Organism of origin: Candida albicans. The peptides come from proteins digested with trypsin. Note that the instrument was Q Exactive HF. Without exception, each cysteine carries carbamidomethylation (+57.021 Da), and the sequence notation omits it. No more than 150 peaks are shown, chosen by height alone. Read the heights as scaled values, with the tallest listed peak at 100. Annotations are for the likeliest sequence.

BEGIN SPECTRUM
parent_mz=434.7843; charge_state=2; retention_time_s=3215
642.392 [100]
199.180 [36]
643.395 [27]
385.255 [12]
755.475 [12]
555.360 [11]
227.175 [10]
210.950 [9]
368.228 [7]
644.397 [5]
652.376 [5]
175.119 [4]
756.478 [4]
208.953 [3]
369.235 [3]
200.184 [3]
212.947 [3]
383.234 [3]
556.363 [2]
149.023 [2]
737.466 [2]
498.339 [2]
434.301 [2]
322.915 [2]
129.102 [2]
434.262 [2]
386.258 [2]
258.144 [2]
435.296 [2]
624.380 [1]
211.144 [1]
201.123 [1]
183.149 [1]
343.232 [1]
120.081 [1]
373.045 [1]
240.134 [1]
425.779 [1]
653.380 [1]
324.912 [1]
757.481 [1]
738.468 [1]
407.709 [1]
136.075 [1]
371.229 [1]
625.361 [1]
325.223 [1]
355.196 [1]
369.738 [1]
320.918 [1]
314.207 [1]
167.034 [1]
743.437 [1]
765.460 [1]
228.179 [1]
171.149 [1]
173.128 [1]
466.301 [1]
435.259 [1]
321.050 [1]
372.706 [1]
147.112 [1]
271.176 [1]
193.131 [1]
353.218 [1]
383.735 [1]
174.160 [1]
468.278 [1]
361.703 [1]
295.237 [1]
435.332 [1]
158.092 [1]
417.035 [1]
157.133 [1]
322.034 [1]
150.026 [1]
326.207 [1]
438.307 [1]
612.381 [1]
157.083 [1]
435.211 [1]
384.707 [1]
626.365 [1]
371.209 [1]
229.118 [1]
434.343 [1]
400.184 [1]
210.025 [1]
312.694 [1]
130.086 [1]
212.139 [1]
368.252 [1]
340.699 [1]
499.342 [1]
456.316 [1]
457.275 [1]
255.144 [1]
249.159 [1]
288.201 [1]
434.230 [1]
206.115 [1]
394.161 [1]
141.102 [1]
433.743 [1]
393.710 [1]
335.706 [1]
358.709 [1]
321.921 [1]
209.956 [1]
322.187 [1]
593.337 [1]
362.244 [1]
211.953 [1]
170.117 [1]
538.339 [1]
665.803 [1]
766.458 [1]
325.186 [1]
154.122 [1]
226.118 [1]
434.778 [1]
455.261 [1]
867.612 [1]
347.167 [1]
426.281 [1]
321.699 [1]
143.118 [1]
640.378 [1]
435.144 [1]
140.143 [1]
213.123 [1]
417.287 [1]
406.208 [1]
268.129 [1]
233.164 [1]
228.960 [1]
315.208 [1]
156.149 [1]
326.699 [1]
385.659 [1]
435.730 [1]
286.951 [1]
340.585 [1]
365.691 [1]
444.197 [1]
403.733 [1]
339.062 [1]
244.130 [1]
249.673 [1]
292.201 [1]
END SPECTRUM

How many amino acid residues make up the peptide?
The peptide has 8 residues.

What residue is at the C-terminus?
Arginine, written R.

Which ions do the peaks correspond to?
{"642.39": "y6+", "199.18": "a2+", "643.40": "y6+ iso1", "385.26": "y3+", "755.48": "y7+", "555.36": "y5+", "227.18": "b2+", "368.23": "y3-NH3+", "644.40": "y6+ iso2", "175.12": "y1+", "756.48": "y7+ iso1", "369.24": "y3-NH3+ iso1", "200.18": "a2+ iso1", "556.36": "y5+ iso1", "737.47": "y7-H2O+", "498.34": "y4+", "386.26": "y3+ iso1", "258.14": "int(LSG)", "624.38": "y6-H2O+", "211.14": "int(LP)", "201.12": "int(LS)", "183.15": "int(LP-CO)", "343.23": "a4+", "240.13": "int(LSG-H2O)", "425.78": "p-H2O++", "757.48": "y7+ iso2", "738.47": "y7-H2O+ iso1", "371.23": "b4+", "625.36": "y6-NH3+", "355.20": "int(SGLP)", "314.21": "b3+", "228.18": "b2+ iso1", "173.13": "int(LS-CO)", "466.30": "b5-H2O+", "271.18": "y2-NH3+", "353.22": "b4-H2O+", "158.09": "y1-NH3+", "626.37": "y6-NH3+ iso1", "312.69": "y6-H2O++", "499.34": "y4+ iso1", "288.20": "y2+", "426.28": "p-H2O++ iso1", "321.70": "y6++", "315.21": "b3+ iso1", "249.67": "y4++"}

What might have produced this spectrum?
LLSGLPIR
Assignment confidence: near certain, 99%
Runners-up: none

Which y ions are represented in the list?
y1, y2, y3, y4, y5, y6 and y7.

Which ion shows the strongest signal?
The peak at m/z 642.392 belongs to y6+, i.e. the last 6 residues (SGLPIR), charge 1+.

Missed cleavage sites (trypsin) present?
Zero missed sites.

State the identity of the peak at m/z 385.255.
Ion: y3+. m/z: 385.255. Corresponds to the last 3 residues (PIR), charge 1+.